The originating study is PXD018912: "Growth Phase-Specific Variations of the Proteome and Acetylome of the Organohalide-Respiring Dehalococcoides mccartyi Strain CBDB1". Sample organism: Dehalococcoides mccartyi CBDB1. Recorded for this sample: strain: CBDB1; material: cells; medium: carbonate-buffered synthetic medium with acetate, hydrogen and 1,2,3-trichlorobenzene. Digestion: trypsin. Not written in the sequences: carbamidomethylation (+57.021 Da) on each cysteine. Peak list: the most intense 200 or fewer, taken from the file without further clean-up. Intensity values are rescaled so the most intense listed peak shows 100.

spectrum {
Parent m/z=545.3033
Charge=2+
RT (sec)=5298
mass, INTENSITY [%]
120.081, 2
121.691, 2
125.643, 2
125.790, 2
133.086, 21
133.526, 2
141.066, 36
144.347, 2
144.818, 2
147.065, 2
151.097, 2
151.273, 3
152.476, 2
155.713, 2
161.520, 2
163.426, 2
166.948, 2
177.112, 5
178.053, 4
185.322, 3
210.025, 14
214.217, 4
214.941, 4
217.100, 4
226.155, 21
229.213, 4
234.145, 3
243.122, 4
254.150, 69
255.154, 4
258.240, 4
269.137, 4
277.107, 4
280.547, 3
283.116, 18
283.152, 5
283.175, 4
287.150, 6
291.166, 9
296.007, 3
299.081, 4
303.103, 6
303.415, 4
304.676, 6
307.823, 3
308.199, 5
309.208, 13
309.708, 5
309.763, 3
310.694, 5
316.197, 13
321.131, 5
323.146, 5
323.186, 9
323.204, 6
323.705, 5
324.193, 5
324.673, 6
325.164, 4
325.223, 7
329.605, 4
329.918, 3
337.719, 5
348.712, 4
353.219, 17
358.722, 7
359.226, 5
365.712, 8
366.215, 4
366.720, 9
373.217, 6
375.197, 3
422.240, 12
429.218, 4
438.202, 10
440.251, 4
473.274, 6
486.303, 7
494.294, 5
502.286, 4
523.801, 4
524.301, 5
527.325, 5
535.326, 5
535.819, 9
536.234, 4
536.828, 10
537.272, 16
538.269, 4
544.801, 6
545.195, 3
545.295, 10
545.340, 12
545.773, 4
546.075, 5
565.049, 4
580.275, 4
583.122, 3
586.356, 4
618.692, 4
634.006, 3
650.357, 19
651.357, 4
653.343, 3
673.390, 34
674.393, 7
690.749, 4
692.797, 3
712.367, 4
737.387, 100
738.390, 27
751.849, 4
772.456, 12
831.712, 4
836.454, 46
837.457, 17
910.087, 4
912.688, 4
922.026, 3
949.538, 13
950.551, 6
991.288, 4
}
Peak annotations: y2+ +SK = 234.15; y3+ +G = 291.17; y4+ +M[Oxidation] = 438.20; y5+ +V = 537.27; y5++ = 269.14; y6+ +I = 650.36; y7+ +S = 737.39; y8+ +V = 836.45; y9+ +L = 949.54; b1+ +[Carbamyl]-P = 141.07; b2+ +L = 254.15; b3+ +V = 353.22; b4+ +S = 440.25; y5-CH4SO+ = 473.27; y6-CH4SO+ = 586.36; y7-CH4SO+ = 673.39; y8-CH4SO+ = 772.46; b4-H2O+ = 422.24; b5-H2O+ = 535.33; a2+ = 226.16; a3+ = 325.22; b2+ iso1 = 255.15; y6+ iso1 = 651.36; y7-CH4SO+ iso1 = 674.39; y7+ iso1 = 738.39; y8+ iso1 = 837.46
Potential peptides: {"[Carbamyl]-PLVSIVM[Oxidation]GSK": "very likely"}
Modifications: carbamylation on the N-terminus and oxidation on M7; Calculated mass: 1088.5900 Da; Matched intensity: 52%; Bonds covered: 8 of 9; From protein: N5-carboxyaminoimidazole ribonucleotide mutase (purE, A0A916NYL7); Organism: Dehalococcoides mccartyi; Precursor neutral mass: 1088.592 Da; Order not fixed by the main ion series: S9-K10